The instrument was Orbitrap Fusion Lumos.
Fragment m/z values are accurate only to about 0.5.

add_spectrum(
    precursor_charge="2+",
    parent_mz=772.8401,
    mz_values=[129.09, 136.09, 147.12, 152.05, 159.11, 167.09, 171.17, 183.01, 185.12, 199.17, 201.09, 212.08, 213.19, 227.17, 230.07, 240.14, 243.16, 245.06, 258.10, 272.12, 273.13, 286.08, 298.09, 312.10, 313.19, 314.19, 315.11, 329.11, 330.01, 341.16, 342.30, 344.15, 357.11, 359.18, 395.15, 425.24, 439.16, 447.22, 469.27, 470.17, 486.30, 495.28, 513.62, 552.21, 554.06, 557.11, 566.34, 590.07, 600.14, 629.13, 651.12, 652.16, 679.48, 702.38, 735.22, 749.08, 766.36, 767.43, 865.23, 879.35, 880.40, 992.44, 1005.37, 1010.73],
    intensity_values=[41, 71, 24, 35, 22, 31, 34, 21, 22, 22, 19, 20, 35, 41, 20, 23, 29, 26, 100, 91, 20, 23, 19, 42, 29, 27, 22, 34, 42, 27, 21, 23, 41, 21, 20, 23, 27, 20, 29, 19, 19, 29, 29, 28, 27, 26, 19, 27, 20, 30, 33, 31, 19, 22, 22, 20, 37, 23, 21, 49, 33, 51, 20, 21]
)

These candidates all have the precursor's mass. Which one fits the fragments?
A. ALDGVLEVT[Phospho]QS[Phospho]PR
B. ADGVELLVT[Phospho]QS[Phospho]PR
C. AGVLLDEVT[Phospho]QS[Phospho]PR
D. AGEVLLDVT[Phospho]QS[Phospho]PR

D. In terms of matched b and y ions, the counts are 4 for A, 4 for B, 4 for C and 6 for D.

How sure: very high, 99%
Peak labels: 258.10 (b3), 272.12 (y2), 129.09 (b2), 357.11 (b4), 329.11 (a4), 469.27 (y4-H3PO4), 341.16 (y3-H3PO4), 439.16 (y3), 240.14 (b3-H2O), 230.07 (a3)